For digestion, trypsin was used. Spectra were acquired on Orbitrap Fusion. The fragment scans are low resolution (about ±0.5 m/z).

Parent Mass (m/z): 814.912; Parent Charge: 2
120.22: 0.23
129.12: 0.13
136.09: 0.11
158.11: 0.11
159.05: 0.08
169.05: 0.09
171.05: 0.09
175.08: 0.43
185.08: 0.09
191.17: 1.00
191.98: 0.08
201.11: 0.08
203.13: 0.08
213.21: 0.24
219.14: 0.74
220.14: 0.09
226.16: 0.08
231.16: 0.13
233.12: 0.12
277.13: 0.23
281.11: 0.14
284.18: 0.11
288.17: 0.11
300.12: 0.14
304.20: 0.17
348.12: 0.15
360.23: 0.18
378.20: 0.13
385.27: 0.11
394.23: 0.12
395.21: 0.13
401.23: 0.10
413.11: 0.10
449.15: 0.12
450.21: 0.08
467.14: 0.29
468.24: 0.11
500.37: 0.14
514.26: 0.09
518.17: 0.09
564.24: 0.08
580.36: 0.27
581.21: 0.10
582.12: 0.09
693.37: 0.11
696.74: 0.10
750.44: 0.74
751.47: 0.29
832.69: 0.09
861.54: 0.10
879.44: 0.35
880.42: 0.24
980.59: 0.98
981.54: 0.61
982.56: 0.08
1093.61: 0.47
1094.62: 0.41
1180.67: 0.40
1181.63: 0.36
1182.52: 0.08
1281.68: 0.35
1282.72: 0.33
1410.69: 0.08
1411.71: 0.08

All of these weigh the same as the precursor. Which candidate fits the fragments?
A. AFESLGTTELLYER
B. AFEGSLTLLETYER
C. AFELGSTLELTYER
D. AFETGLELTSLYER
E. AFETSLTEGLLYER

Best fit: E
A count of matched b and y ions gives 9 for A, 7 for B, 8 for C, 11 for D and 15 for E.

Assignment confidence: 0.99
Annotated peaks:
ion	m/z
y1	175.08
y2	304.20
y3	467.14
y4	580.36
y5	693.37
y7	879.44
y8	980.59
y9	1093.61
y10	1180.67
y11	1281.68
y12	1410.69
b2	219.14
b3	348.12
b4	449.15
y1-NH3	158.11
b2-H2O	201.11
b5-H2O	518.17
a2	191.17
y6 or b7	750.44
y7-H2O or b8-H2O	861.54
immonium F	120.22
immonium Y	136.09
y3+i	468.24
y4+i	581.21
y7+i	880.42
y8+i	981.54
y9+i	1094.62
y10+i	1181.63
y11+i	1282.72
y12+i	1411.71